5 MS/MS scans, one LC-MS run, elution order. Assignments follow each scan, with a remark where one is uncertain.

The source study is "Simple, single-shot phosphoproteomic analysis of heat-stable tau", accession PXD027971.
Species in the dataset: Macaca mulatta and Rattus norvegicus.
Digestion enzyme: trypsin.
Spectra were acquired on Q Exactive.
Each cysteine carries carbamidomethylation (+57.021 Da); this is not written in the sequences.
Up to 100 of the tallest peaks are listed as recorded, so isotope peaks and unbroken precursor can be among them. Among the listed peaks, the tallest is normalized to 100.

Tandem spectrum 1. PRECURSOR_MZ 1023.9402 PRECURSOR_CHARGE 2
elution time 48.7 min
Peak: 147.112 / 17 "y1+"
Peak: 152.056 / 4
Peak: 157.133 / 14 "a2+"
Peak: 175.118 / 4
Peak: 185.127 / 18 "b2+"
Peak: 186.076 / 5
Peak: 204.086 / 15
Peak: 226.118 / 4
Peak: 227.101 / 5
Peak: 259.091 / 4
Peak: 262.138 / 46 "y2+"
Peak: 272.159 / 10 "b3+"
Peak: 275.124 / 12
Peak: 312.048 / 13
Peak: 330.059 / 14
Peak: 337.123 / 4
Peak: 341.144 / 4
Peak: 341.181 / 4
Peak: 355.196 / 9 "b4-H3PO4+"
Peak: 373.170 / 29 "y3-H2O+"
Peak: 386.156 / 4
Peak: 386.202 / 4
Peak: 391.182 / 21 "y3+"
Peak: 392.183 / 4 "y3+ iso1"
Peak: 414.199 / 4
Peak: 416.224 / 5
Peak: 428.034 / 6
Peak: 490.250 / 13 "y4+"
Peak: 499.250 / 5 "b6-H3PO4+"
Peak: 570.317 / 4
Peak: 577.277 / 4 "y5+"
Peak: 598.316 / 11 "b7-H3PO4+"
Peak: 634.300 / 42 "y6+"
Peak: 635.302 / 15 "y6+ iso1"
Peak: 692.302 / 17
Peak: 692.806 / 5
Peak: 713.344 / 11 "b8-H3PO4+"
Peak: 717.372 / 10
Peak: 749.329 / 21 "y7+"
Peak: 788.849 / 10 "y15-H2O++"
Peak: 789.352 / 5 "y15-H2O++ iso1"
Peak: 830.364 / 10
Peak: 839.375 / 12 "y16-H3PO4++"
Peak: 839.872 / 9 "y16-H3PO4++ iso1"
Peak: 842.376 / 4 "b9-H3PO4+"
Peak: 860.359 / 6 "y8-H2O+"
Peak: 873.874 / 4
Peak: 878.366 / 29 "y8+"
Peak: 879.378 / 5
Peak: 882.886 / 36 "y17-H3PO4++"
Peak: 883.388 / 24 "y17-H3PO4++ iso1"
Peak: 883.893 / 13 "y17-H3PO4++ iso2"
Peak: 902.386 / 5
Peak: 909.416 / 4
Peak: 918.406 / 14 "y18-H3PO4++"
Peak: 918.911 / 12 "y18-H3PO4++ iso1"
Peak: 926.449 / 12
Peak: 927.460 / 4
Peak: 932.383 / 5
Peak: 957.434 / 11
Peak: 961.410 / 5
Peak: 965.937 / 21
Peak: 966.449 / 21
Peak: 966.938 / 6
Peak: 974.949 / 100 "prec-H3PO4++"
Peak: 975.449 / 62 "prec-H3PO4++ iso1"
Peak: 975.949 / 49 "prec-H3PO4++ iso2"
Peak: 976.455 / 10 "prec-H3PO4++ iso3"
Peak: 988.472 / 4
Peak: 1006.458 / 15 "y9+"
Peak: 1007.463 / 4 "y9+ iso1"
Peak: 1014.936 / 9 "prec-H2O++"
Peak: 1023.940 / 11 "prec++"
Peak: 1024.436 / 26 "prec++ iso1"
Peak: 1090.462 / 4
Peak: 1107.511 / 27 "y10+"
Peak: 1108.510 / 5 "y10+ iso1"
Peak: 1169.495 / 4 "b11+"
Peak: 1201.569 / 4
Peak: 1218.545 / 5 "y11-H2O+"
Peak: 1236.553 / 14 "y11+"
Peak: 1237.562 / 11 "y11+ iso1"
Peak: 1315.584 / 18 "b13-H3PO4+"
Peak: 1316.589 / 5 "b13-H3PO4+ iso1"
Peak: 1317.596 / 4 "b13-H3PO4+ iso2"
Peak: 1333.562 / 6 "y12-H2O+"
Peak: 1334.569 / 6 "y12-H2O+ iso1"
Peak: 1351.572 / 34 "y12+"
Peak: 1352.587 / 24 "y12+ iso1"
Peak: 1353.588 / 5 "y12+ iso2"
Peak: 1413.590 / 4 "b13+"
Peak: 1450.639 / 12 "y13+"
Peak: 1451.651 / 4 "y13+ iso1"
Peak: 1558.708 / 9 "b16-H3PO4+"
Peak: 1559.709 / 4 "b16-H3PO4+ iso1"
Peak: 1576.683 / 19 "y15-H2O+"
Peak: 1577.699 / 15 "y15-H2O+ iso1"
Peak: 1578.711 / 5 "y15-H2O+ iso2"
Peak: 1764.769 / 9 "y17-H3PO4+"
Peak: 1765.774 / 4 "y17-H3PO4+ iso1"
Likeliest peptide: LAST[+79.9663]GSVDETKEN[+0.9840]GSVEDK
Estimated confidence: probable
Modifications: phosphorylation on T4 and deamidation on N13
Calculated mass: 2045.8678 Da
Precursor error: -1.0 ppm
Bond coverage: 15 of 18
From protein: BTB/POZ domain-containing protein 8 (Btbd8, D4A0X3)
Residues: 725-743
Observed mass: 2045.866 Da

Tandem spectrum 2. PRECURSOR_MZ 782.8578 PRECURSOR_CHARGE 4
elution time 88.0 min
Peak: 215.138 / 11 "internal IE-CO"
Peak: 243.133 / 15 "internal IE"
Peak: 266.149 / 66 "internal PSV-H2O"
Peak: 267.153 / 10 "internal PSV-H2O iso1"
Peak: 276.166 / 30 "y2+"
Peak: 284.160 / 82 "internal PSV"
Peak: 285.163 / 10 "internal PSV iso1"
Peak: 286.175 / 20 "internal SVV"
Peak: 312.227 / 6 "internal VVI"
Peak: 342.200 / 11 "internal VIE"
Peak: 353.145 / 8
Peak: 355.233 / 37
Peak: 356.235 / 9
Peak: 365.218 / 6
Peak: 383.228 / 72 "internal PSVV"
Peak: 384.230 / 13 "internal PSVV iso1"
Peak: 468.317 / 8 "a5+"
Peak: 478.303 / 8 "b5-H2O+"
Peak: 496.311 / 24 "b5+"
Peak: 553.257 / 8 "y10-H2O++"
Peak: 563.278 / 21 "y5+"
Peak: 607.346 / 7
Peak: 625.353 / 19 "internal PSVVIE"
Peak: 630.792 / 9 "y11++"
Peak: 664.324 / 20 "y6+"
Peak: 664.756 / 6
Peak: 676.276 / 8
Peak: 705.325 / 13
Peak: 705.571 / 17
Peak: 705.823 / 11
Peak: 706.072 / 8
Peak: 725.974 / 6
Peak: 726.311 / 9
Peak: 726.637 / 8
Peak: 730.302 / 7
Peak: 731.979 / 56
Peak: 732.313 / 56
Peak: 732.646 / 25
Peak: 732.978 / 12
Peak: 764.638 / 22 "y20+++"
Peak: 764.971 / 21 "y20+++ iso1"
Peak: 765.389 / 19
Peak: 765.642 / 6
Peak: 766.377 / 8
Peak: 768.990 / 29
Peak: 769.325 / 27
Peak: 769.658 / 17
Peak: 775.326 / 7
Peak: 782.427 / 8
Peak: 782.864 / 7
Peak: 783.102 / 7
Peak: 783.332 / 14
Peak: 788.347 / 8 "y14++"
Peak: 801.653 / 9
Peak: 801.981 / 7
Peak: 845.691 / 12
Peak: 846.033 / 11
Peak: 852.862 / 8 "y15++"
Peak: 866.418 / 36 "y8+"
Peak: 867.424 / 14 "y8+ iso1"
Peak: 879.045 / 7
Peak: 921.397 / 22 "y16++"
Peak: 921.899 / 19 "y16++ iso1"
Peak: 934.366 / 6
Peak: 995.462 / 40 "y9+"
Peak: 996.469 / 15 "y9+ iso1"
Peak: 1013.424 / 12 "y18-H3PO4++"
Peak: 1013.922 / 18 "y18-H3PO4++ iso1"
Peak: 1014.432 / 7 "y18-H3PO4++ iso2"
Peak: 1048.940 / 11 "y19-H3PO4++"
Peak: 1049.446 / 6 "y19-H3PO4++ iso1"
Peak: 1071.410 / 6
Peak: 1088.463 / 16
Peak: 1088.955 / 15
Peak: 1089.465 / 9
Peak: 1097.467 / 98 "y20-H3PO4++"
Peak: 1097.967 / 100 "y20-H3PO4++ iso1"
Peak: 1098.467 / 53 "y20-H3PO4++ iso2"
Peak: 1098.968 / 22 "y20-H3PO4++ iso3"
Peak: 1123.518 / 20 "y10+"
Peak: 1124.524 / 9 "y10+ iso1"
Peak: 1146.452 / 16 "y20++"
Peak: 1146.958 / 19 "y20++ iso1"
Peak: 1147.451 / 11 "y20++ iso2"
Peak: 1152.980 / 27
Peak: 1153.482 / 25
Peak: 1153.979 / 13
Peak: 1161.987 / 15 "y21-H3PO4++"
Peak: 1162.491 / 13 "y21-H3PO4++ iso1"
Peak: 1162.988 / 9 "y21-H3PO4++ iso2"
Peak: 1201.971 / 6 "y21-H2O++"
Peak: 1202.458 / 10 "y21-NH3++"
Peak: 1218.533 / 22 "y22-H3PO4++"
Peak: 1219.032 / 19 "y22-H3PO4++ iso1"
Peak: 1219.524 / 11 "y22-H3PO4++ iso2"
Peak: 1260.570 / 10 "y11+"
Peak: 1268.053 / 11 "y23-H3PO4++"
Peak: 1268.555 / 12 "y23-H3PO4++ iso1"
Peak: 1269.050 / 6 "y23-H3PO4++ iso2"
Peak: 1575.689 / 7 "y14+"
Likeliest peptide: VIPSVVIEPAS[+79.9663]N[+0.9840]HEGEEHQETTTGTETR
Estimated confidence: probable
Modifications: phosphorylation on S11 and deamidation on N12
Calculated mass: 3127.3983 Da
Precursor error: +1.2 ppm
Bond coverage: 12 of 27
From protein: Amphiphysin (Amph, O08838)
Residues: 529-556
Observed mass: 3127.402 Da

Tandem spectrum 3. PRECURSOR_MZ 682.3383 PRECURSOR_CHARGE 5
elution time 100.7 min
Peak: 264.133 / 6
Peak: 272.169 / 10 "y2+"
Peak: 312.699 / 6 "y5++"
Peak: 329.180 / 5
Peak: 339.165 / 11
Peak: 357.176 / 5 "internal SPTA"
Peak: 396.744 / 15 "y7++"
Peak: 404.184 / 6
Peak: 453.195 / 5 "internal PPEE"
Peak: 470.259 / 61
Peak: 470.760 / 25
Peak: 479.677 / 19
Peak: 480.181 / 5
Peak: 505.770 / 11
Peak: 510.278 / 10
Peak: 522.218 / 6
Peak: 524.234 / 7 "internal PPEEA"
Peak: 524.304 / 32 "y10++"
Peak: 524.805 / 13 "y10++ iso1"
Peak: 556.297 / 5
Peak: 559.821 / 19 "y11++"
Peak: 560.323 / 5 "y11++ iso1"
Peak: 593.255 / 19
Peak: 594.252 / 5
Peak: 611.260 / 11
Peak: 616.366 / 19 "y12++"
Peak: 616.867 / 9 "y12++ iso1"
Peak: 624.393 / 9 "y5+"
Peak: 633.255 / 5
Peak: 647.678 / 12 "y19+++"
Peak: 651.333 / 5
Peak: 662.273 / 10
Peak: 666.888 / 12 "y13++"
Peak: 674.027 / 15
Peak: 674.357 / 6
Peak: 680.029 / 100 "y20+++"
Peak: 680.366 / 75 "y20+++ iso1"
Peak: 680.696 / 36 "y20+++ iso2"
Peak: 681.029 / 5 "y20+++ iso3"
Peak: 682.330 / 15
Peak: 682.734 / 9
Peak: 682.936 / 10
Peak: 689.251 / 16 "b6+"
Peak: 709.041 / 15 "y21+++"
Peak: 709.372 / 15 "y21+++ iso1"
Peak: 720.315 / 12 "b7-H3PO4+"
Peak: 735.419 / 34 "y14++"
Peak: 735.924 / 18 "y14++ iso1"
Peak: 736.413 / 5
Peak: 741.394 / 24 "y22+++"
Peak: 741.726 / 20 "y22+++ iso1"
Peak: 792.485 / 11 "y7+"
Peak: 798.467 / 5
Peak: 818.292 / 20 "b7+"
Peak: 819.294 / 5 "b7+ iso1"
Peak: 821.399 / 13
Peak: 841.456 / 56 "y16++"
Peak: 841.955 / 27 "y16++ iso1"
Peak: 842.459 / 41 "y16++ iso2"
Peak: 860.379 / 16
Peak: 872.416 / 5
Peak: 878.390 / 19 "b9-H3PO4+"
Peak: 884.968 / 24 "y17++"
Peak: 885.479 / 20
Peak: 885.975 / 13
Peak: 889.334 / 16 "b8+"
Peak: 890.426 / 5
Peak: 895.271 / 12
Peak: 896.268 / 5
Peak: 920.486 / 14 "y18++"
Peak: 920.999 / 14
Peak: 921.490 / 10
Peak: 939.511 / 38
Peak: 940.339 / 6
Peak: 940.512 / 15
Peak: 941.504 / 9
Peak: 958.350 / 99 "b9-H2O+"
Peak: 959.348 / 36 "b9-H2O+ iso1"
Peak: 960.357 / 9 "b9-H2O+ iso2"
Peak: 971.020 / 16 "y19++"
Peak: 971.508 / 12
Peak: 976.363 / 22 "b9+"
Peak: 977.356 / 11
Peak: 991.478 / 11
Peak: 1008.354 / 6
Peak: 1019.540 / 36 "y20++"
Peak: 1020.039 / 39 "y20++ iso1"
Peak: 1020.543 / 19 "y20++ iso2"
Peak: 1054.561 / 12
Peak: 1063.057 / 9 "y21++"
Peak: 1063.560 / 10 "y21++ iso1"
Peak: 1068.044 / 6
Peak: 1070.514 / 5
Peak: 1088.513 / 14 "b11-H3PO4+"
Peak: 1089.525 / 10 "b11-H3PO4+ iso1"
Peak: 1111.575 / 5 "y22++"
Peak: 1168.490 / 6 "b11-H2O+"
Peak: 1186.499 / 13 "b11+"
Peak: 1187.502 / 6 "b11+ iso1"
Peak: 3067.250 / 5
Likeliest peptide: T[+79.9663]PSPPEEASPLPSPTASPN[+0.9840]HTLAPASPAPVRPR
Estimated confidence: probable
Modifications: phosphorylation on T1 and deamidation on N19
Calculated mass: 3406.6558 Da
Precursor error: -0.2 ppm
Bond coverage: 19 of 32
Observed mass: 3406.655 Da

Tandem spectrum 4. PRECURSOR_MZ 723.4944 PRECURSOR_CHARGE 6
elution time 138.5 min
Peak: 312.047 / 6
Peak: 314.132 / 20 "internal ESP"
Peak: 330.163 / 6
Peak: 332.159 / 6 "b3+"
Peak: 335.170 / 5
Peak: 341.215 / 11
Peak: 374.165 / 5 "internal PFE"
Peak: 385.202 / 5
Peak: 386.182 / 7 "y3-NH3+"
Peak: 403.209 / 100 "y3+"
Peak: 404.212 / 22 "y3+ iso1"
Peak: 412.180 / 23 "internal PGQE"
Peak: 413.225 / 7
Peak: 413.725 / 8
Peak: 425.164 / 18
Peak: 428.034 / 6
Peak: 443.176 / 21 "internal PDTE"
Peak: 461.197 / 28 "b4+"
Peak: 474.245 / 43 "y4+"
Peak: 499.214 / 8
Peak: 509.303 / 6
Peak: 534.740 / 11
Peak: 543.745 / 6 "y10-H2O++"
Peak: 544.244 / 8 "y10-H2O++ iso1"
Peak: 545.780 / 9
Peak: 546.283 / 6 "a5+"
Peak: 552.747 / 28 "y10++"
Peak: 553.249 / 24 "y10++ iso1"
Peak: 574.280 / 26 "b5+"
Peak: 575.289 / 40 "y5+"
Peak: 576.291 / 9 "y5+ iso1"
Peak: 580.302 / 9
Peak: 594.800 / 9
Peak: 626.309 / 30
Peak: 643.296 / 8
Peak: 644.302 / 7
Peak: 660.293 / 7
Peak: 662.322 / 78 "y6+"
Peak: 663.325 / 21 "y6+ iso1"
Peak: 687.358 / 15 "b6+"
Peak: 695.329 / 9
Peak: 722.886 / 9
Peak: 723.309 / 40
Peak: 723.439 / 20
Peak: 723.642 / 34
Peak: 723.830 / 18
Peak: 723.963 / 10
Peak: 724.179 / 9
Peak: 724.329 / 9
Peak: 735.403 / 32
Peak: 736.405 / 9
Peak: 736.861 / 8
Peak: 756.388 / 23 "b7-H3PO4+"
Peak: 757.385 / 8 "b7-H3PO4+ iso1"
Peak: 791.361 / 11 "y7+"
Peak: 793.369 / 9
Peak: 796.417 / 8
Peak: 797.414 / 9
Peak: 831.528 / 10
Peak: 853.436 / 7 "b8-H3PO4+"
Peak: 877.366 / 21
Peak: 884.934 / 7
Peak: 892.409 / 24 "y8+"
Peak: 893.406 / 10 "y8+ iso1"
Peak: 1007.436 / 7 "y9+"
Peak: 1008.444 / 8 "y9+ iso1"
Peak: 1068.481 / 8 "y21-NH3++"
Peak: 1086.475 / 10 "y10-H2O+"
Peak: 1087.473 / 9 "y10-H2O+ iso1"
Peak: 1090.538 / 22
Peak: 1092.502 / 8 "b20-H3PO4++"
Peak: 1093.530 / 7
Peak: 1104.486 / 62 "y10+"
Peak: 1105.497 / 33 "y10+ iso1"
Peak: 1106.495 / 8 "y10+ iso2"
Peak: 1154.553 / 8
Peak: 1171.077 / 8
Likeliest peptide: SPFEIIS[+79.9663]PPAS[+79.9663]PPEMTGQRVPSAPGQESPVPDTESTAPMR with an M+1 precursor
Estimated confidence: outside chance
Other possibilities: SPFEIIS[+79.9663]PPASPPEMTGQRVPSAPGQES[+79.9663]PVPDTESTAPMR with an M+1 precursor (outside chance); SPFEIISPPAS[+79.9663]PPEMTGQRVPSAPGQES[+79.9663]PVPDTESTAPMR with an M+1 precursor (outside chance)
The peaks do not settle the modification site.
Observed mass: 4334.923 Da (M+1 peak)

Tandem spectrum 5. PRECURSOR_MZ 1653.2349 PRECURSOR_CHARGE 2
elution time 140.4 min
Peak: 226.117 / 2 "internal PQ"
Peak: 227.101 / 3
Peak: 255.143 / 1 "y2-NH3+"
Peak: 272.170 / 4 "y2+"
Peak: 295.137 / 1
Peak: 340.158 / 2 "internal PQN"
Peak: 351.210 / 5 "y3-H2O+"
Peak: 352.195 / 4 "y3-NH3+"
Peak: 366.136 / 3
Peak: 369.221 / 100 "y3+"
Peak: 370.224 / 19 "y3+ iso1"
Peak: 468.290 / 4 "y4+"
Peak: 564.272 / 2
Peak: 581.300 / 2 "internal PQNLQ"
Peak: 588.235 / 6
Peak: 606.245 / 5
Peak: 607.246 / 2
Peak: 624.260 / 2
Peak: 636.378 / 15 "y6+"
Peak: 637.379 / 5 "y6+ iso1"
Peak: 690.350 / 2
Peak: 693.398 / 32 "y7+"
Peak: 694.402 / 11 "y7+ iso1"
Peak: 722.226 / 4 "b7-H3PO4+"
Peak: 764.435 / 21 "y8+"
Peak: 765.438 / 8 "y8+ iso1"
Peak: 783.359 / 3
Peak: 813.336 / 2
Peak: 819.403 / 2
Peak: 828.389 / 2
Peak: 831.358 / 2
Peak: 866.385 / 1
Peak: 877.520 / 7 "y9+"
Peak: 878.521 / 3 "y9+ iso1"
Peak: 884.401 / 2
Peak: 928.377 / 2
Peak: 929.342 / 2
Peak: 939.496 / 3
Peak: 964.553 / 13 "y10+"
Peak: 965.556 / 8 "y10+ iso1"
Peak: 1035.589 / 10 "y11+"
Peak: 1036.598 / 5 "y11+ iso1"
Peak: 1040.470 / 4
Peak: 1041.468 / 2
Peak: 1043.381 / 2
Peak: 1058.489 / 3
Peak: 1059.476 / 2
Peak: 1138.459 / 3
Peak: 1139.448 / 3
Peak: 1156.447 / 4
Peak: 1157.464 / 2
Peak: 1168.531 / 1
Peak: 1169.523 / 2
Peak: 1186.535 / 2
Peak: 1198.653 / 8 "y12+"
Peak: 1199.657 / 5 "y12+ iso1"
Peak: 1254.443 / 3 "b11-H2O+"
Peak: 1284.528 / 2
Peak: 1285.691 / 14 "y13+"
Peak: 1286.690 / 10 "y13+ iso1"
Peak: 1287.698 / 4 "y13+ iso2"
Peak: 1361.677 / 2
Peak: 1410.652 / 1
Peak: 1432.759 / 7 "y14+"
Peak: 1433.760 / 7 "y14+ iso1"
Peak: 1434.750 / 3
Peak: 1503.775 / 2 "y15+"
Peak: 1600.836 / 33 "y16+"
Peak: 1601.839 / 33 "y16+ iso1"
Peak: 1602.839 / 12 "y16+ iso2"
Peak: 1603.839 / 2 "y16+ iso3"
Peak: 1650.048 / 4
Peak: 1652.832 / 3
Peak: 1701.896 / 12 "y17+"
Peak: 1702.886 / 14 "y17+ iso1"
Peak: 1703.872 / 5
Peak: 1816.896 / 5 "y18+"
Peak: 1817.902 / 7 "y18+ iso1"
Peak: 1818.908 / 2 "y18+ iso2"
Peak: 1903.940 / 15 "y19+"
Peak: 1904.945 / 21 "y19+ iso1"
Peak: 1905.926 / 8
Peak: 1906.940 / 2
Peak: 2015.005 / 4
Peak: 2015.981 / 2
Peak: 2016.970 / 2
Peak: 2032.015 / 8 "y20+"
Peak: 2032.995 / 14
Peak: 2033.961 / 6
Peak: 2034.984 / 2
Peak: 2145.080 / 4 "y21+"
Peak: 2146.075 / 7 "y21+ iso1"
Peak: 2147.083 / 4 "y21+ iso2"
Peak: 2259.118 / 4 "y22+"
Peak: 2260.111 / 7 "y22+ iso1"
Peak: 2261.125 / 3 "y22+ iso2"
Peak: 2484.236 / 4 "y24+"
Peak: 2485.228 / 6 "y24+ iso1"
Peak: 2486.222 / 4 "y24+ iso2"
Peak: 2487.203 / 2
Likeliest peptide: ETSS[+79.9663]PAS[+79.9663]PQNLQSDTPAFSYASLAGPAVPPR with an M+2 precursor
Estimated confidence: uncertain
Other possibilities: ETS[+79.9663]SPAS[+79.9663]PQNLQSDTPAFSYASLAGPAVPPR with an M+2 precursor (outside chance); ET[+79.9663]SSPAS[+79.9663]PQNLQSDTPAFSYASLAGPAVPPR with an M+2 precursor (outside chance); ETS[+79.9663]S[+79.9663]PASPQNLQSDTPAFSYASLAGPAVPPR with an M+2 precursor (outside chance)
The peaks do not settle the modification site.
Observed mass: 3304.455 Da (M+2 peak)